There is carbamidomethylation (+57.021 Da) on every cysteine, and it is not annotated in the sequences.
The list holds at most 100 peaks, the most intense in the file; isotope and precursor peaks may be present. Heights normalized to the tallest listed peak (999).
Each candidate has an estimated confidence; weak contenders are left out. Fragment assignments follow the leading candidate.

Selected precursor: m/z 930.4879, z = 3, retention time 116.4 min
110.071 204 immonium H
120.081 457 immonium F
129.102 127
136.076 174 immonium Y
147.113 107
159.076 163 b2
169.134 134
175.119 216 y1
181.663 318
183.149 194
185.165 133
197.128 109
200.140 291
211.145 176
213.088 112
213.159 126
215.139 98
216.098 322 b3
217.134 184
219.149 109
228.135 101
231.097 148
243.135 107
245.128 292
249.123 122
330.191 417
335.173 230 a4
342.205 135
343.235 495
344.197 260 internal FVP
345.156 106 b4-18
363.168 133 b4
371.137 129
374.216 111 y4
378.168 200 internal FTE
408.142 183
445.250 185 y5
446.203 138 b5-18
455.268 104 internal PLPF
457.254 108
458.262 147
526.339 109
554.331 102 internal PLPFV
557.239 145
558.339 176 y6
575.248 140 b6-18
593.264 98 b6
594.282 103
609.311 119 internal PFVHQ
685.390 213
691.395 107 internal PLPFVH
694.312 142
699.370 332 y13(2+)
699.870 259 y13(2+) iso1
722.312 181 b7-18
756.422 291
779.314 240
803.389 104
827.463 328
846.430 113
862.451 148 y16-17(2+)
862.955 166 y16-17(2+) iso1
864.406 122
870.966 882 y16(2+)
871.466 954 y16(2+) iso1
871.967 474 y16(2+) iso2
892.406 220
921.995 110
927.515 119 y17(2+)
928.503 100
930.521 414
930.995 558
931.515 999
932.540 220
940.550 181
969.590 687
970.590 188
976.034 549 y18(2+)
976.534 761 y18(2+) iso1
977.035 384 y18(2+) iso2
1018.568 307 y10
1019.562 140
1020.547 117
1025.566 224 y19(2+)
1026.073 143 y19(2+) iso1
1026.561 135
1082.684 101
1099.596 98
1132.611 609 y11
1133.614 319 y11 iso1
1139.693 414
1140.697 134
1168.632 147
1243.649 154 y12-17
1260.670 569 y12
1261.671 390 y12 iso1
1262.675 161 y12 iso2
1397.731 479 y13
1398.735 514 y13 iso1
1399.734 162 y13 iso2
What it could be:
- TGGFTEFVPLPFVHQNSPLYLAGAAR	99%
Precursor mass error: +2.9 ppm
Share of listed intensity explained: 53%
Bonds covered: 16 of 25
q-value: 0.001
Organism: Mycobacterium tuberculosis
Observed mass: 2788.442 Da

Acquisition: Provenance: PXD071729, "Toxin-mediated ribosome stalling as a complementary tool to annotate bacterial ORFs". The sample material stems from Mycobacterium tuberculosis H37Rv. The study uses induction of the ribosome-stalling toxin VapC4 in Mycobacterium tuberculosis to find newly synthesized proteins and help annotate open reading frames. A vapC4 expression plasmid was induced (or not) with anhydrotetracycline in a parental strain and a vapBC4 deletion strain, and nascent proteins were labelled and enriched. Protease: trypsin. MS used: Orbitrap Eclipse.